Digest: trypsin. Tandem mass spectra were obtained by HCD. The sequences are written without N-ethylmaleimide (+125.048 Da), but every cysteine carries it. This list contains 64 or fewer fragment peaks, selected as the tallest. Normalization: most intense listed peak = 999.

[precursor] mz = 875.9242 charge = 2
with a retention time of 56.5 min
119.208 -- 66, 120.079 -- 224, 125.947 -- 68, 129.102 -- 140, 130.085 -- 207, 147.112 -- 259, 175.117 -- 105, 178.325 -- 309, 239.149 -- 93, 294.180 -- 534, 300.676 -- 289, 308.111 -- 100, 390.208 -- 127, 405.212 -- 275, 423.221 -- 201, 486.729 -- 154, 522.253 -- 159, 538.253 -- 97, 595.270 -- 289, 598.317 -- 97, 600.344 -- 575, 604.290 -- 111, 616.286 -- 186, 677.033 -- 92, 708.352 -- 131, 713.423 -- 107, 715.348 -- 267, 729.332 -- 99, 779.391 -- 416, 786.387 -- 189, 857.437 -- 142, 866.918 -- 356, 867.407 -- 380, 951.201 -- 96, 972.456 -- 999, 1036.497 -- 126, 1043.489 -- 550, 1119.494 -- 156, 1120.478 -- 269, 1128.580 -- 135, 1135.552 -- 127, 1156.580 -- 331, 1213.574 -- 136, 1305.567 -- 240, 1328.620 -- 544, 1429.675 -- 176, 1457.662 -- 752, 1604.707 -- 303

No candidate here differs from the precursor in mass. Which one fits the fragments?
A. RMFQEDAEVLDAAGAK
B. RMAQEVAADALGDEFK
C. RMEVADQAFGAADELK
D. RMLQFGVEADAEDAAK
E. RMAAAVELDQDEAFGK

B fits best. b and y ions matched to peaks: 2 for A, 22 for B, 2 for C, 4 for D and 2 for E.

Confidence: 99%
Annotation: imm. F = 120.079, y1-H2O = 129.102, y1-NH3 = 130.085, y1 = 147.112, y2 = 294.180, y3-H2O = 405.212, y3 = 423.221, b9++ = 486.729, b10++ = 522.253, y4 = 538.253, y5 = 595.270, b5 = 616.286, y6 = 708.352, b6 = 715.348, b14++ = 729.332, y7 = 779.391, b7 = 786.387, b8 = 857.437, precursor-H2O++ = 866.918, precursor-NH3++ = 867.407, b9 = 972.456, y10 = 1036.497, b10 = 1043.489, a11 = 1128.580, y11 = 1135.552, b11 = 1156.580, b13 = 1328.620, a14 = 1429.675, b14 = 1457.662, b15 = 1604.707